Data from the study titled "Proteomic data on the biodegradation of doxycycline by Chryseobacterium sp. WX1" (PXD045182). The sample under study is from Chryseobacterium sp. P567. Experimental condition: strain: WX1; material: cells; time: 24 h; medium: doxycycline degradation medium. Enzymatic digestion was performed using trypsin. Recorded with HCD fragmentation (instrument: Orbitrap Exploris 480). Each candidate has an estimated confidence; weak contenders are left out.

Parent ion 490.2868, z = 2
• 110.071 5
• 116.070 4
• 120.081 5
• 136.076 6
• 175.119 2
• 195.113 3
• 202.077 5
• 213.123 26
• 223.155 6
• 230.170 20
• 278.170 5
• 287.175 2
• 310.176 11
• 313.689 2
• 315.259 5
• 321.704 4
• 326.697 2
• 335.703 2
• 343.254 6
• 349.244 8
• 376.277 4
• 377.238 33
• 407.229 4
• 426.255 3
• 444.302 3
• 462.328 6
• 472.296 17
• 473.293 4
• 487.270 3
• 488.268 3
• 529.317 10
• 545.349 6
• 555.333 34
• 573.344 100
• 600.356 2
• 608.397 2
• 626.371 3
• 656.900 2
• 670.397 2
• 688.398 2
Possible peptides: {"[TMT6plex]-IETPPPP": 0.99}
Mods: a TMT 6/10/11-plex tag on the N-terminus
Formula: C43[13C]4H75N8[15N]O13
Precursor error: +0.2 ppm
Share of listed intensity explained: 64%
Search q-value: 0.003
Matched peaks:
* 116.070 = y1
* 195.113 = y2-H2O
* 213.123 = y2
* 230.170 = cleaved tag
* 310.176 = y3
* 315.259 = a1
* 343.254 = b1
* 407.229 = y4
* 444.302 = a2
* 472.296 = b2
* 545.349 = a3
* 555.333 = b3-H2O
* 573.344 = b3
* 670.397 = b4